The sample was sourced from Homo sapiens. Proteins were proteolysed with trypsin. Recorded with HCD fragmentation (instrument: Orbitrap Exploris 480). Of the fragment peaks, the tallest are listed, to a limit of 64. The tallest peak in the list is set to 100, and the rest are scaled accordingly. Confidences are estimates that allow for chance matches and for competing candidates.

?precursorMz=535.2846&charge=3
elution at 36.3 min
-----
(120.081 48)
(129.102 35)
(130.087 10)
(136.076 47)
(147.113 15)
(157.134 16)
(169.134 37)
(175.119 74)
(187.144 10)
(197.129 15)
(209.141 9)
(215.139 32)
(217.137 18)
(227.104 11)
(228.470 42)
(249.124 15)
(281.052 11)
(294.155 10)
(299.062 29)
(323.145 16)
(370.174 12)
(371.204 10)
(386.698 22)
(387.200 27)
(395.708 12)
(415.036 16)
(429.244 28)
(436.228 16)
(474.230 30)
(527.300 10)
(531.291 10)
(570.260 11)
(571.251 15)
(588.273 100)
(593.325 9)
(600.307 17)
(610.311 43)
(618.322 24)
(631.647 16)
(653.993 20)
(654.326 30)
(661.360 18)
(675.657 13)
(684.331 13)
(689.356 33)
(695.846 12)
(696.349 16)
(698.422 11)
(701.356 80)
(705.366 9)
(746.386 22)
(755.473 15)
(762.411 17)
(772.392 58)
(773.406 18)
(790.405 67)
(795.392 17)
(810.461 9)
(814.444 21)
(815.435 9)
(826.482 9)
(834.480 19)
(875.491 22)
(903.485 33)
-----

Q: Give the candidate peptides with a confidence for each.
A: RLSSSSATLLNSPDR, 99%

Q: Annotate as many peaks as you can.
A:
* 175.119 = y1
* 187.144 = int. TL-CO
* 197.129 = int. TL-H2O
* 215.139 = int. TL
* 370.174 = y3-NH3
* 386.698 = b8-H2O++
* 387.200 = y3
* 395.708 = b8++
* 474.230 = y4
* 531.291 = b5
* 570.260 = y5-H2O
* 571.251 = y5-NH3
* 588.273 = y5
* 600.307 = b6-H2O
* 618.322 = b6
* 661.360 = a7
* 684.331 = y6-NH3
* 689.356 = b7
* 701.356 = y6
* 762.411 = a8
* 772.392 = b8-H2O
* 790.405 = b8
* 814.444 = y7
* 875.491 = a9
* 903.485 = b9

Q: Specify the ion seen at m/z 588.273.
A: The signal at m/z 588.273 is annotated y5: the last 5 residues (NSPDR), charge 1+.

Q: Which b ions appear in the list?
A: b5, b6, b7, b8 and b9.

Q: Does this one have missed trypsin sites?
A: Count: 1. Location: after R1.

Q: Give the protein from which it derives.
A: Ensconsin (MAP7, Q14244), residues 198 to 212.